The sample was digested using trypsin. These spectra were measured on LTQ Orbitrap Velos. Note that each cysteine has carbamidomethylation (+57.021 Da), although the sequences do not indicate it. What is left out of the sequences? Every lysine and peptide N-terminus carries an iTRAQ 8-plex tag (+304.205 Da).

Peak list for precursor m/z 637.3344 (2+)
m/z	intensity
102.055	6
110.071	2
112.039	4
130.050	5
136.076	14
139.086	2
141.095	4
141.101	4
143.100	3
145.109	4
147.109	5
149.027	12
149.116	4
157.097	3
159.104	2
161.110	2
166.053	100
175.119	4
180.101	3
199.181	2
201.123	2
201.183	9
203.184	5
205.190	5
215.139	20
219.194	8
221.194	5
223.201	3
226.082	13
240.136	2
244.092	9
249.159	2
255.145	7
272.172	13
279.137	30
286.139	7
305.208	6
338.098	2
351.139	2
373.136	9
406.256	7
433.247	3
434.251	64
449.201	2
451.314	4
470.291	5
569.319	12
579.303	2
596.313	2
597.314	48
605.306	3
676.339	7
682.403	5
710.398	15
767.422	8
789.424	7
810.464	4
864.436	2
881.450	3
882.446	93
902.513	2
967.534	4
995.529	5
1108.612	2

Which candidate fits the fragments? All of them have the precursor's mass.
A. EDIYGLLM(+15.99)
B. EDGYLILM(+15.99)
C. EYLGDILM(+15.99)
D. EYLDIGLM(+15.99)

Candidate C: EYLGDILM(+15.99). The number of matched b and y ions is 6 for A, 6 for B, 9 for C and 7 for D.

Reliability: 0.99
Fragment ions: 102.055: imm. E; 136.076: imm. Y; 166.053: y1; 215.139: y2-CH4SO; 279.137: y2; 286.139: internal LGD; 305.208: cleaved tag; 406.256: a1; 434.251: b1; 449.201: internal YLGD; 569.319: a2; 579.303: b2-H2O; 597.314: b2; 682.403: a3; 710.398: b3; 767.422: b4; 864.436: b5-H2O; 882.446: b5; 967.534: a6; 995.529: b6; 1108.612: b7